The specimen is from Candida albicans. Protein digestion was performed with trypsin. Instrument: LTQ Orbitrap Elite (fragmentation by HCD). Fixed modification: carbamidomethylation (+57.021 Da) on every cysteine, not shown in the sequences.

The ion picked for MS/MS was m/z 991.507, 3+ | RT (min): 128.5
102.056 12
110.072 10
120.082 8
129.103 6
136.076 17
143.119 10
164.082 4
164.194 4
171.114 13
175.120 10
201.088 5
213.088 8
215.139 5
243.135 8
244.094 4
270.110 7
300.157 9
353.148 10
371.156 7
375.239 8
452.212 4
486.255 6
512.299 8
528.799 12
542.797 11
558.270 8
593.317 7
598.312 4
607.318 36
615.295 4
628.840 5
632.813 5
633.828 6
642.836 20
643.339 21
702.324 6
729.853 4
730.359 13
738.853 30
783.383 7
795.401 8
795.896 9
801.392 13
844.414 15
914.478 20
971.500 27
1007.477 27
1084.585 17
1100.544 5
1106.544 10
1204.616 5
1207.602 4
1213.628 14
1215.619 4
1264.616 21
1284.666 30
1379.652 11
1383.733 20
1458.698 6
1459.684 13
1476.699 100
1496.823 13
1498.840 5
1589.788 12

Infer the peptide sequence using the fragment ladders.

Precursor: m/z 991.507; charge: 3+; neutral mass: 2971.499 Da.

Reading the y ions from the C-terminus, with water plus a proton (19.018) as the start:
y1 175.120: +156.102 = R
y3 375.239: +200.119 = a mass that would fit L/I + S, or T + V
y4 512.299: +137.060 = H
y5 643.339: +131.040 = M
y7 844.414: +201.075 = a mass that would fit N + S
y8 1007.477: +163.063 = Y
y9 1106.544: +99.067 = V
y10 1207.602: +101.058 = T
y11 1264.616: +57.014 = G
y12 1379.652: +115.036 = D
y13 1476.699: +97.047 = P
y14 1589.788: +113.089 = L/I
From the final y ion to the whole peptide (MH+): 1382.72 = an open gap

Take a proton (1.007) as the start and read the b series from the N-terminus:
b? 558.270: +557.263 = an open gap
b? 615.295: +57.025 = G
b? 702.324: +87.029 = S
b? 801.392: +99.068 = V
b? 914.478: +113.086 = L/I
b? 971.500: +57.022 = G
b? 1084.585: +113.085 = L/I
b? 1213.628: +129.043 = E
b? 1284.666: +71.038 = A
b? 1383.733: +99.067 = V
b? 1496.823: +113.090 = L/I

Reading, N- to C-terminus: <557.263>GSVLGLEAVLPDGTVY<201.075>MH<200.119>R (unresolved stretches are given as masses). Any L could be I.

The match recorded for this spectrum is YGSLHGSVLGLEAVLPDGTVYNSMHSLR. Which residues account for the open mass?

YGSLH accounts for the 557.263 gap (calc. 557.260).
NS accounts for the 201.075 gap (calc. 201.075).
SL accounts for the 200.119 gap (calc. 200.116).
The peptide's calculated mass is 2971.486 Da.

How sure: firm, 99%
Fragment ions: 175.120 y1; 375.239 y3; 512.299 y4; 643.339 y5; 844.414 y7; 1007.477 y8; 1106.544 y9; 1207.602 y10; 1264.616 y11; 632.813 y11++; 1379.652 y12; 1476.699 y13; 738.853 y13++; 1589.788 y14; 795.401 y14++; 558.270 b5; 615.295 b6; 702.324 b7; 801.392 b8; 914.478 b9; 971.500 b10; 486.255 b10++; 1084.585 b11; 542.797 b11++; 1213.628 b12; 607.318 b12++; 1284.666 b13; 642.836 b13++; 1383.733 b14; 1496.823 b15; 1458.698 y13-H2O; 1459.684 y13-NH3; 729.853 y13-H2O++; 783.383 b8-H2O; 598.312 b12-H2O++; 633.828 b13-H2O++; 143.119 internal LG-CO; 171.114 internal LG; 201.088 internal EA; 213.088 internal PD; 215.139 internal LE-CO; 243.135 internal LE; 270.110 internal PDG; 300.157 internal GLE; 371.156 internal PDGT; 102.056 imm. E; 110.072 imm. H; 136.076 imm. Y; 795.896 y14++ isotope